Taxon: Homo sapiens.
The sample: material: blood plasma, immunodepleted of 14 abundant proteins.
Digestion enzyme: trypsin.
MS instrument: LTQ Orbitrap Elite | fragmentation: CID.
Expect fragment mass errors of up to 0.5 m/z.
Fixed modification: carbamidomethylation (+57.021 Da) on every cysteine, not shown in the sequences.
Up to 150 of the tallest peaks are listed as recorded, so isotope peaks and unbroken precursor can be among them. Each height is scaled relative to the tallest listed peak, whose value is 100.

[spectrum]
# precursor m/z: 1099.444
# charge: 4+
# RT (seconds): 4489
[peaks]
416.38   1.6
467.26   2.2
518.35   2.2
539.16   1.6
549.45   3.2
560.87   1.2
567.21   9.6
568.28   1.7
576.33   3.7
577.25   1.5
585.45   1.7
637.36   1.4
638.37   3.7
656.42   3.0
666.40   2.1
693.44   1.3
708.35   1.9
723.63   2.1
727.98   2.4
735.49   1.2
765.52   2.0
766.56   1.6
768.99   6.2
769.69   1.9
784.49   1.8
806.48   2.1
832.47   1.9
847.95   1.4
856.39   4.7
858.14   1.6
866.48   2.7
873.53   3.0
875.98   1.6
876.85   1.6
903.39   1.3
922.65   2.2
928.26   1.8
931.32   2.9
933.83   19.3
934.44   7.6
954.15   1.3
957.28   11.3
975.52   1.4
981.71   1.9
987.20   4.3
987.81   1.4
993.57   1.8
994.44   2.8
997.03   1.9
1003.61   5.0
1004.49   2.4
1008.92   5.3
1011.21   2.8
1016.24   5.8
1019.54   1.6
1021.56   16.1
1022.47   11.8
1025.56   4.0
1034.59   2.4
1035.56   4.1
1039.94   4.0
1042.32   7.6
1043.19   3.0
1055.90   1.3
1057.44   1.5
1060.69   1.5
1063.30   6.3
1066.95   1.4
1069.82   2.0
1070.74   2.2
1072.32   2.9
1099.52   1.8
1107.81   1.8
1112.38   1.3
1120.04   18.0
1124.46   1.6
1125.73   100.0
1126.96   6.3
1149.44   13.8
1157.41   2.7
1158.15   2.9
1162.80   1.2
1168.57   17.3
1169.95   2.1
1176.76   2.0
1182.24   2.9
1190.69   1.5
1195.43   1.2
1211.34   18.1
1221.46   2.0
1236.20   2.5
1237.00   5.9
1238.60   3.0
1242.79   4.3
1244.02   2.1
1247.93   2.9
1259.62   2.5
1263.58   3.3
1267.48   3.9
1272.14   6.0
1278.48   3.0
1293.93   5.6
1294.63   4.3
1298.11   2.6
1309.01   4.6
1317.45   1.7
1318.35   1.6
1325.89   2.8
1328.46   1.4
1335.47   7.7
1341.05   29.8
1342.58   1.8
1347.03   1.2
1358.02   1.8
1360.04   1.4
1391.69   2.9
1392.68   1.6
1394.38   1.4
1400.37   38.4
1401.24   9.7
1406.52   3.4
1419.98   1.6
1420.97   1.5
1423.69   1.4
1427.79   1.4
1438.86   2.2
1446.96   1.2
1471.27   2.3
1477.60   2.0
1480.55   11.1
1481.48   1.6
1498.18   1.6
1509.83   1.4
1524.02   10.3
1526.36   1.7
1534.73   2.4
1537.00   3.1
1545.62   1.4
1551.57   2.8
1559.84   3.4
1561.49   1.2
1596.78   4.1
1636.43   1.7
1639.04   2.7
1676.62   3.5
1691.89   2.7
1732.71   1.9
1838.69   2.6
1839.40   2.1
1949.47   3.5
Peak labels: 957.28 -> y15++ | 1237.00 -> y20++ | 1293.93 -> y21++ +N | 1400.37 -> y23++ +PD | 933.83 -> y23+++ | 1480.55 -> y24++ +C | 1524.02 -> y25++ +S | 1639.04 -> y27++ +CA | 1125.73 -> y28+++ +P | 1149.44 -> y29+++ +A | 1168.57 -> y30+++ +G | 765.52 -> b6 | 1021.56 -> b9 +QGA | 1278.48 -> b11 +PC | 1596.78 -> b14 +ASC | 1022.47 -> b9 isotope
Peptide: LYVPYEQGAPCASCPDNCDDGLCTN[Deamidated]GCKYEDLYSNCK, medium; or LYVPYEQGAPCASCPDN[Deamidated]CDDGLCTNGCKYEDLYSNCK, very low
The peaks do not settle the modification site.
Measured neutral mass: 4393.747 Da